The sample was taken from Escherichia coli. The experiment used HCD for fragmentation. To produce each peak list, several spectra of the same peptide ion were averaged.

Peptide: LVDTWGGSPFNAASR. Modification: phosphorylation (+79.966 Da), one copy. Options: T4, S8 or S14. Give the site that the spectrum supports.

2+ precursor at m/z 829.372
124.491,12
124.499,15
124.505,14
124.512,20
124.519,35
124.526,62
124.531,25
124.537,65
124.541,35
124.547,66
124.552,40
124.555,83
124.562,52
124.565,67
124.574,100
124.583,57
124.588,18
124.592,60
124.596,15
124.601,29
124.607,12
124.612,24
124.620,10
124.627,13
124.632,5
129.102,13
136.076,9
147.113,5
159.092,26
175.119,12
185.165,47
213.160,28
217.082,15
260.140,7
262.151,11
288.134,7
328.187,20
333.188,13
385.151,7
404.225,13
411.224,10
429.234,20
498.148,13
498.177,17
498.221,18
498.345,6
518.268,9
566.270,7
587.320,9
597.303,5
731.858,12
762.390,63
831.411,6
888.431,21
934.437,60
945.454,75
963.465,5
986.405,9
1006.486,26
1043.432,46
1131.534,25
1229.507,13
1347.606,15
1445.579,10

Assigned site S8: LVDTWGGS(ph)PFNAASR. There is a fit between b4 at 429.234, y10 at 1043.432 and y11 at 1229.507 and S8, and none between b4 at 429.234, y10 at 1043.432 and y11 at 1229.507 and T4. Fits S8, not S14: y3 at 333.188, y4 at 404.225 and y7 at 762.390.

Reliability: 99%
Interpreted peaks: immonium W at 159.092, y1 at 175.119, a2 at 185.165, b2 at 213.160, y2 at 262.151, b3 at 328.187, y3 at 333.188, y4 at 404.225, b4-H2O at 411.224, b4 at 429.234, y5 at 518.268, y11-H3PO4^2 at 566.270, b5-H2O at 597.303, y7 at 762.390, y8-H3PO4 at 831.411, y9-H3PO4 at 888.431, y10-H3PO4 at 945.454, y9 at 986.405, y10 at 1043.432, y11-H3PO4 at 1131.534, y11 at 1229.507, y13-H3PO4 at 1347.606, y13 at 1445.579